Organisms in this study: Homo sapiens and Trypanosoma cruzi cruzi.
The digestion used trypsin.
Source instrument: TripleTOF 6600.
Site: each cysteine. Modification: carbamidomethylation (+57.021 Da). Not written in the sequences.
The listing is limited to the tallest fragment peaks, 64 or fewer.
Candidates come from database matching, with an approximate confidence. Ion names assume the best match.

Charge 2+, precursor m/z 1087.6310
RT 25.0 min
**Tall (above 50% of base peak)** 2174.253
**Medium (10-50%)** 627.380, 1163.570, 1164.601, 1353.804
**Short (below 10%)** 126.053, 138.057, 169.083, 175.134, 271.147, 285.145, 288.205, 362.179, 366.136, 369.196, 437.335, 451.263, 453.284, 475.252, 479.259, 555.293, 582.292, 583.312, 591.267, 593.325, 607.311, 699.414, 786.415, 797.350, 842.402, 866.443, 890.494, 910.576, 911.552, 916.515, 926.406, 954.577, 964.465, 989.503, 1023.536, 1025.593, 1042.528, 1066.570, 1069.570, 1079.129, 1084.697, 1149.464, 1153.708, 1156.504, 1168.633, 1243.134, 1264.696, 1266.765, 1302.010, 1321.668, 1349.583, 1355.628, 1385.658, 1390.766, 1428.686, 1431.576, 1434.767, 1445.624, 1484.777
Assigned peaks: 288.205 (y2) | 362.179 (b3-H2O) | 451.263 (a4) | 479.259 (b4) | 607.311 (b5) | 627.380 (y5) | 910.576 (y8) | 954.577 (y17^2+) | 1025.593 (y9) | 1079.129 (prec-NH3^2+) | 1153.708 (y10) | 1264.696 (b11) | 1266.765 (y11) | 1353.804 (y12) | 1434.767 (b13) | 2174.253 (prec)
Peptide candidates:
- HEIVQTLSLKDGLIPLEIR, almost certain
Molecular formula: C98H168N26O29
Calculated mass: 2173.2471 Da
Mass error: +0.2 ppm
Intensity explained: 52%
Cleavages seen: 11 of 18
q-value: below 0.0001
From protein: Methanethiol oxidase (SELENBP1, Q13228)
Taxon: Homo sapiens
Residues whose order the peaks leave open: H1-E2, I3-V4, T6-L7, G12-L13, P15-E17, I18-R19